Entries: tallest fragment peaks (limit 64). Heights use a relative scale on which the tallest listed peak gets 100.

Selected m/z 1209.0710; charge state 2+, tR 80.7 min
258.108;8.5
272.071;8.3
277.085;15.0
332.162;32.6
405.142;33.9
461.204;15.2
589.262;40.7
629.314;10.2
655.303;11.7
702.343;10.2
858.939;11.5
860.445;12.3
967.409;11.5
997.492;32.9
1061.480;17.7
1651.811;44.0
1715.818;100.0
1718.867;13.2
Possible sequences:
#1 ALM[Oxidation]EQIPDQTNVGTISDFM[Oxidation]FK (confidence 90%)
PTMs: oxidation on M3 and oxidation on M19 | Formula: C105H165N25O36S2 | Calculated monoisotopic mass: 2416.1290 Da | Error: -0.7 ppm | Explained intensity: 51% | Protein: Vesicle-fusing ATPase (PANT1444_LOCUS16954, A0A7S0F3T3) | Taxon: Phaeocystis antarctica | Precursor neutral mass: 2416.127 Da | Order not shown by the fragments: A1-M3, P7-V12, G13-K21
Labelled peaks:
258.108;8.5 int. EQ
272.071;8.3 unknown
277.085;15.0 int. M[Oxidation]E
332.162;32.6 b3
405.142;33.9 int. M[Oxidation]EQ
461.204;15.2 b4
589.262;40.7 b5
629.314;10.2 unknown
655.303;11.7 int. PDQTNV
702.343;10.2 b6
858.939;11.5 unknown
860.445;12.3 unknown
967.409;11.5 unknown
997.492;32.9 y9-CH4SO
1061.480;17.7 y9
1651.811;44.0 unknown
1715.818;100.0 unknown
1718.867;13.2 unknown

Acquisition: The sample comes from Phaeocystis antarctica. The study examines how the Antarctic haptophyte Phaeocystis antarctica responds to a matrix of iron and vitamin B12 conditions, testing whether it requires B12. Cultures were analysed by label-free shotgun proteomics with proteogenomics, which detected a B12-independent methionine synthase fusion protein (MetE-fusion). For digestion, trypsin was used. The peptides were measured on Q Exactive.